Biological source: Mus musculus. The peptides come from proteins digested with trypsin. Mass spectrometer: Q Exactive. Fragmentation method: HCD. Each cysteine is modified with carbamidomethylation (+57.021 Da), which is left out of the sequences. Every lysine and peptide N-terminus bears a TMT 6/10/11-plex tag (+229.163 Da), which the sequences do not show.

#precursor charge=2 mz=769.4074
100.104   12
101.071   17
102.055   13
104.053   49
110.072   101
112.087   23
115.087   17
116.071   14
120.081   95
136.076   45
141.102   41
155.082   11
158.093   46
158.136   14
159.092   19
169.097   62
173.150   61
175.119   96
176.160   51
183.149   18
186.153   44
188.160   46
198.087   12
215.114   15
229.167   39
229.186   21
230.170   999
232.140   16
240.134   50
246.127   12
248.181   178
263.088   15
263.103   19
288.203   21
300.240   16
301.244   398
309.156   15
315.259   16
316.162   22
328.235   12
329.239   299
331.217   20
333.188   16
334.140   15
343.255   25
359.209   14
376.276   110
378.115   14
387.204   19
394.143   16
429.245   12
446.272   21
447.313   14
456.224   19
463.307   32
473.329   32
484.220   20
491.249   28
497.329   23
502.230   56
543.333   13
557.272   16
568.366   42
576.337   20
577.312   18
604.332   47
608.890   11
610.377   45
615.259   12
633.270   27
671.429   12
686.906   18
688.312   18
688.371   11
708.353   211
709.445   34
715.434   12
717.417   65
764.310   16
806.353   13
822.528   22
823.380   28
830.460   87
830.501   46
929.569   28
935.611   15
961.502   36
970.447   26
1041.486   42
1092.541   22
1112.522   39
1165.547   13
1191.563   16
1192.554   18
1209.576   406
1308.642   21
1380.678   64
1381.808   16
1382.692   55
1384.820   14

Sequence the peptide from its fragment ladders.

The precursor at m/z 769.4074 with charge 2+ has a neutral mass of 1536.800 Da.

y series (read from the C-terminus; start 19.018, water plus a proton):
y1 175.119: +156.101 = R
y2 232.140: +57.021 = G
y3 333.188: +101.048 = T
y4 446.272: +113.084 = L/I
y5 577.312: +131.040 = M
y6 708.353: +131.041 = M
y7 823.380: +115.027 = D
y8 970.447: +147.067 = F
y9 1041.486: +71.039 = A
y10 1112.522: +71.036 = A
y11 1209.576: +97.054 = P
From the last y ion to the whole peptide (MH+): 328.23 = V with the terminal +229.16

b ions: N-terminus first, starting mass one proton (1.007):
b1 329.239: +328.232 = V with the terminal +229.16
b3 497.329: +168.090 = a gap that may be A + P (this step gives no order)
b4 568.366: +71.037 = A
b5 715.434: +147.068 = F
b6 830.460: +115.026 = D
b7 961.502: +131.042 = M
b8 1092.541: +131.039 = M

Peptide: VPAAFDMMLTGR | calculated mass: 1536.800 Da. The masses do not tell L from I, so that choice is not read from the ladders.

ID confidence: 99%
Peaks accounted for: 104.053 is imm M | 112.087 is imm R-NH3 | 120.081 is imm F | 141.102 is PA-CO internal | 158.093 is y1-NH3 | 169.097 is PA internal | 175.119 is y1 | 215.114 is y2-NH3 | 230.170 is cleaved tag | 232.140 is y2 | 240.134 is PAA internal | 263.088 is MM internal | 263.103 is FD internal | 301.244 is a1 | 316.162 is y3-NH3 | 329.239 is b1 | 333.188 is y3 | 334.140 is AFD internal | 378.115 is DMM internal | 387.204 is PAAF internal | 394.143 is FDM internal | 429.245 is y4-NH3 | 446.272 is y4 | 497.329 is b3 | 502.230 is PAAFD internal | 568.366 is b4 | 577.312 is y5 | 633.270 is PAAFDM internal | 708.353 is y6 | 715.434 is b5 | 806.353 is y7-NH3 | 823.380 is y7 | 830.460 is b6 | 961.502 is b7 | 970.447 is y8 | 1041.486 is y9 | 1092.541 is b8 | 1112.522 is y10 | 1191.563 is y11-H2O | 1192.554 is y11-NH3 | 1209.576 is y11